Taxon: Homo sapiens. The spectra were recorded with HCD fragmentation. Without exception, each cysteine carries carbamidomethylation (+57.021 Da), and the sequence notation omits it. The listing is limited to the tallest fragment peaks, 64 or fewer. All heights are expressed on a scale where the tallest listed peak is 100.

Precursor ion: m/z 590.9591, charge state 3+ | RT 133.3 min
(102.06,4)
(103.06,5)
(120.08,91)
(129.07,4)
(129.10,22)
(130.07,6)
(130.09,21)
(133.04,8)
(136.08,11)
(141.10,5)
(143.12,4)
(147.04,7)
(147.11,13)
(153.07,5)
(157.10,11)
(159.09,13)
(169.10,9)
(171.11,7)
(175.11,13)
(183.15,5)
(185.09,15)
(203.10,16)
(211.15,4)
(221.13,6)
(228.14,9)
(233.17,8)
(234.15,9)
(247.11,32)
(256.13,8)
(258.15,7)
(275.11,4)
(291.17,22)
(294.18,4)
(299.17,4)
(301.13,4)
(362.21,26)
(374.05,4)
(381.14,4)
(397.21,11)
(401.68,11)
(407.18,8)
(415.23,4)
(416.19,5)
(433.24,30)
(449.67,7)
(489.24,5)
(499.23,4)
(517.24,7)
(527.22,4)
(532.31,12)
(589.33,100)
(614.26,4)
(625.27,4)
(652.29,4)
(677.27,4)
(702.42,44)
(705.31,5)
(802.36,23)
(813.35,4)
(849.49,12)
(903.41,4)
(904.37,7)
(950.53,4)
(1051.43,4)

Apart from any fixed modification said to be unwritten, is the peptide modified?
None to report.

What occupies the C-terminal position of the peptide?
Lysine, symbol K.

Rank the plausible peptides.
TTAGWGSCTFIGVAAGSK
Chance of being right: 0.99

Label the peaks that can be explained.
y7 at 589.33 | immonium F at 120.08 | y8 at 702.42 | y5 at 433.24 | y4 at 362.21 | y1-H2O at 129.10 | y3 at 291.17 | y1-NH3 at 130.09 | b2 at 203.10 | b2-H2O at 185.09 | immonium W at 159.09 | y1 at 147.11 | a2 at 175.11 | y6 at 532.31 | y9 at 849.49 | internal GV at 157.10 | y2 at 234.15 | internal GVA at 228.14 | b3-H2O at 256.13 | immonium C(cam) at 133.04 | internal IG at 171.11 | b9-H2O at 904.37 | y6-NH3^2+ at 258.15 | b5 at 517.24 | y5-H2O at 415.23 | internal IG-CO at 143.12 | b5-H2O at 499.23 | internal AG at 129.07 | internal GVAA at 299.17 | b10-H2O at 1051.43

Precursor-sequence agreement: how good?
With a calculated m/z of 590.9542, the error comes to +8.3 ppm.